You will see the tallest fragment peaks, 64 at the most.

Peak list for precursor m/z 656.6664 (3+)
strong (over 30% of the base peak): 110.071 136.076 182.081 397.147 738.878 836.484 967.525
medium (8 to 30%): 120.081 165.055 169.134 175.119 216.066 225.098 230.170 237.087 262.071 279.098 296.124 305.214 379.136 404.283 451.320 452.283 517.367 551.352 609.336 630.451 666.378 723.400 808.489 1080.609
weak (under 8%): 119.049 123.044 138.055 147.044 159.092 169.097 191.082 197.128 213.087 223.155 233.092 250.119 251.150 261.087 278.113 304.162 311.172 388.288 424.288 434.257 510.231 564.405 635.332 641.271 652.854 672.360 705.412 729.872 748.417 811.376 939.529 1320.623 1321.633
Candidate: [+304.2071]-FVDGLMIHSGDPVNY 99%
Mods: a TMTpro tag on the N-terminus
Molecular formula: C83[13C]7H135N19[15N]2O26S
Mass error: -0.5 ppm
Matched intensity: 69%
Cleavages seen: 12 of 14
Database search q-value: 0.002
Taxon: Homo sapiens
Precursor neutral mass: 1966.977 Da
Order not fixed by the main ion series: G10-D11, P12-V13
Matched peaks: 182.08 y1; 296.12 y2; 452.28 b1; 551.35 b2; 666.38 b3; 723.40 b4; 836.48 b5; 967.53 b6; 1080.61 b7; 609.34 b8++; 652.85 b9++; 738.88 b11++; 278.11 y2-H2O; 279.10 y2-NH3; 672.36 b10-H2O++; 729.87 b11-H2O++; 424.29 a1; 808.49 a5; 939.53 a6; 169.13 internal PV-CO; 197.13 internal PV; 213.09 internal DP; 223.16 internal IH-CO; 225.10 internal HS; 251.15 internal IH; 311.17 internal PVN; 397.15 internal HSGD; 110.07 imm H; 120.08 imm F; 136.08 imm Y; 305.21 cleaved tag

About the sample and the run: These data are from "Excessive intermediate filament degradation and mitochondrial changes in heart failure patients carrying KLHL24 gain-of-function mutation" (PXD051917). Organism(s): Homo sapiens. The digest was prepared with trypsin. Acquisition details: instrument Orbitrap Exploris 480, fragmentation HCD.